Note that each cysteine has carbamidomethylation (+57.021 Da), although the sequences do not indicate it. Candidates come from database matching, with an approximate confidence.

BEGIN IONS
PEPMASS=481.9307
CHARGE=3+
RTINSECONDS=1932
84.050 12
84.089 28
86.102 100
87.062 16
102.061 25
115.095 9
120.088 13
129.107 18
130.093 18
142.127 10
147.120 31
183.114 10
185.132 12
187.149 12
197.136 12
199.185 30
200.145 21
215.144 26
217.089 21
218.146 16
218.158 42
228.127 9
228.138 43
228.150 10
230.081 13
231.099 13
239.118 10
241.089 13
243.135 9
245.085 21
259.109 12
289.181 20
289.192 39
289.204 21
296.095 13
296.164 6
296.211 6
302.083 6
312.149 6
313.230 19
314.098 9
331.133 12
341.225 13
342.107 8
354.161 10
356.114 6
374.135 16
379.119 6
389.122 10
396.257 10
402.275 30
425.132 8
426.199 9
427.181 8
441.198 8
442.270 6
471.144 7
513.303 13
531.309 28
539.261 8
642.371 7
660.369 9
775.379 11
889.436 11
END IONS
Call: GGIILTNDEEIAAK - 50% / GGLILTNDEEIAAK - 50%
Neutral mass: 1442.770 Da
Assignments (first sequence):
m/z 228.138: b3
m/z 289.192: y3
m/z 147.120: y1
m/z 402.275: y4
m/z 531.309: y5
m/z 200.145: a3
m/z 313.230: a4
m/z 130.093: y1-NH3
m/z 218.146: y2
m/z 341.225: b4
m/z 513.303: y5-H2O
m/z 331.133: internal-TND
m/z 775.379: y7
m/z 889.436: y8
m/z 660.369: y6
m/z 642.371: y6-H2O
m/z 442.270: internal-ILTN

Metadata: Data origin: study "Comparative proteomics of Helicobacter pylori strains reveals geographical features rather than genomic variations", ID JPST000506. Sample conditions: organism: Helicobacter pylori. Digested with trypsin.